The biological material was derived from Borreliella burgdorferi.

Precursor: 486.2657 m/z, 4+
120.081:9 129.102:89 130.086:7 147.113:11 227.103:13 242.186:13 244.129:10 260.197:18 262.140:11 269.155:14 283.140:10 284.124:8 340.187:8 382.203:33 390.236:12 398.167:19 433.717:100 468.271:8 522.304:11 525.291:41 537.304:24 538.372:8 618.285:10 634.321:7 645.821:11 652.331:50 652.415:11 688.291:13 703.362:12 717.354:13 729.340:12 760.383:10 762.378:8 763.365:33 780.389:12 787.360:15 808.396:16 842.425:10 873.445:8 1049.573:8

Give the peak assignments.
147.113 -> y1; 262.140 -> y2; 390.236 -> y3; 537.304 -> y4; 269.155 -> y4^2+; 652.331 -> y5; 780.389 -> y6; 645.821 -> y11^2+; 242.186 -> b2; 538.372 -> b5; 652.415 -> b6; 468.271 -> b9^2+; 1049.573 -> b10; 525.291 -> b10^2+; 129.102 -> y1-18; 130.086 -> y1-17; 244.129 -> y2-18; 634.321 -> y5-18; 762.378 -> y6-18; 763.365 -> y6-17; 842.425 -> y15-17^2+; 283.140 -> internal PAN; 284.124 -> internal PGE; 398.167 -> internal NPGE; 120.081 -> imm(F)

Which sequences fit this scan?
LKKPANPGENIQN[+0.9840]FKDK
Probability correct: 99%
Close rivals: nothing close

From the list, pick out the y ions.
y1, y2, y3, y4, y5, y6 and y11.

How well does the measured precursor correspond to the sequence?
A theoretical m/z of 486.2653 puts the error at +0.9 ppm.

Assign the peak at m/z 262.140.
m/z 262.140 is due to y2, that is, the last 2 residues (DK), charge 1+.